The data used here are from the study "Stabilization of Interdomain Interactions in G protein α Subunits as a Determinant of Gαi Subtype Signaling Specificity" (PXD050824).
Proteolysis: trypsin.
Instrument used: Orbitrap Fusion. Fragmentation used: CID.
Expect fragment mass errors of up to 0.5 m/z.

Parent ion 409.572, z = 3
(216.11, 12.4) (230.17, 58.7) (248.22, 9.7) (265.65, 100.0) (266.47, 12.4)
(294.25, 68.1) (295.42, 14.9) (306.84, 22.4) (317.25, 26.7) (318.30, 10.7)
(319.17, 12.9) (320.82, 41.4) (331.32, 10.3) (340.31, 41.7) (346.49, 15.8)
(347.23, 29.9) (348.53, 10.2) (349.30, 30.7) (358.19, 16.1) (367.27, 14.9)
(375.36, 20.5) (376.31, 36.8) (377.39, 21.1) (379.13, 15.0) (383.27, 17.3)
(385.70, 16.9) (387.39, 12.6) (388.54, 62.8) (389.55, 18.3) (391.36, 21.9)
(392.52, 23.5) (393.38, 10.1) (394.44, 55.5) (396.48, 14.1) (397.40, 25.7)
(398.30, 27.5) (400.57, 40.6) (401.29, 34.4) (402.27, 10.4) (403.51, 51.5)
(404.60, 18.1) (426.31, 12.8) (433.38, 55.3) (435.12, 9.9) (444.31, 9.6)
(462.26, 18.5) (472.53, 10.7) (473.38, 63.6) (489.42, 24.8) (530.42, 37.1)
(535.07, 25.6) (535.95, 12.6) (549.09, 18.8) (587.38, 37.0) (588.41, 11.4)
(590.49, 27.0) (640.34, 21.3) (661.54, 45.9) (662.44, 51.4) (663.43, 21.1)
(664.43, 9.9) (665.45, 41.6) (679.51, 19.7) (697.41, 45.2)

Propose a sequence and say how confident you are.
[+229.1629]-HSWGPGK[+229.1629]
Conf.: high
Could also be: none found

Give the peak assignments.
294.25 y4^2+; 433.38 y2; 697.41 b4; 320.82 b3^2+; 530.42 y3; 587.38 y4; 376.31 y1; 349.30 b4^2+; 640.34 b3; 367.27 b1; 426.31 a2 or b6^2+; 387.39 y5^2+; 588.41 y4 13C

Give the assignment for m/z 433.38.
The signal at m/z 433.38 corresponds to y2, namely the last 2 residues (GK), charge 1+.